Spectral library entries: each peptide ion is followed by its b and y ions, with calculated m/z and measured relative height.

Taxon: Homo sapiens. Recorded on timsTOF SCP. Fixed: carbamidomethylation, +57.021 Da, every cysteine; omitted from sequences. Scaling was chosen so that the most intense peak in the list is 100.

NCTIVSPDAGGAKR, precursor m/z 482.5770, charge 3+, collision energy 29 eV
275.0808;94 b_2 | 386.2090;80 y_8(2+) | 429.7250;100 y_9(2+) | 431.2725;87 y_4
479.2592;61 y_10(2+) | 488.2939;74 y_5 | 559.3311;74 y_6 | 588.2810;7 b_5
674.3580;69 y_7 | 771.4108;61 y_8 | 772.3658;55 b_7 | 858.4428;98 y_9
957.5112;83 y_10